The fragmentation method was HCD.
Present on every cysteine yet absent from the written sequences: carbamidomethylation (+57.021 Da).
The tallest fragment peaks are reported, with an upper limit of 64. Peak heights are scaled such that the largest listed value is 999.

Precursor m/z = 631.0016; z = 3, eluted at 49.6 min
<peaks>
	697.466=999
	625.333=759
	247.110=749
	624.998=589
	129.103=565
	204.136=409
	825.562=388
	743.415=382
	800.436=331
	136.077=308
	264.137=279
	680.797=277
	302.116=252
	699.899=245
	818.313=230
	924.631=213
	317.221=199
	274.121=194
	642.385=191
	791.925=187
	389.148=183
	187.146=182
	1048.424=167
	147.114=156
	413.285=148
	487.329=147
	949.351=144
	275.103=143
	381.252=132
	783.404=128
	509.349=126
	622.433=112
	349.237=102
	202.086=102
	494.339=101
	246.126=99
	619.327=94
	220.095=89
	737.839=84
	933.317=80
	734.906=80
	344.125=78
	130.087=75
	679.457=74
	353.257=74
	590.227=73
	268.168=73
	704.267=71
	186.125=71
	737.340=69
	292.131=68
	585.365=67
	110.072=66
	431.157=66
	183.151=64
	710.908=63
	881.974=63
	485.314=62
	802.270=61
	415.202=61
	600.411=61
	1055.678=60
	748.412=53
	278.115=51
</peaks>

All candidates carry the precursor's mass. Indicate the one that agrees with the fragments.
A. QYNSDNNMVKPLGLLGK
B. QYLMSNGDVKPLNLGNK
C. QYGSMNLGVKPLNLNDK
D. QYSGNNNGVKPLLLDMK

Candidate A. Matched b and y ions per candidate: 18 for A, 5 for B, 4 for C and 4 for D.

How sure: high, 99%
Labelled peaks:
697.466  y7+
625.333  parent-H2O+++ isotope
624.998  parent-H2O+++
129.103  y1-H2O+
204.136  y2+
825.562  y8+
743.415  y14++
800.436  y15++
136.077  immonium Y
264.137  a2+
699.899  y13++
818.313  b7-H2O+
924.631  y9+
317.221  y3+
274.121  b2-H2O+
642.385  y12++
791.925  y15-NH3++
389.148  b3-NH3+
1048.424  b9-H2O+
147.114  y1+
413.285  y8++
487.329  y5+
949.351  b8-H2O+
275.103  b2-NH3+
381.252  int(PLGL)
349.237  y7++
494.339  int(PLGLL)
734.906  y14-NH3++
344.125  int(DNN)
130.087  y1-NH3+
590.227  b5-H2O+
268.168  int(PLG)
704.267  b6-H2O+
186.125  y2-H2O+
292.131  b2+
585.365  y11++
431.157  int(NSDN)
881.974  y16++
600.411  y6+
1055.678  y10+
278.115  int(YN)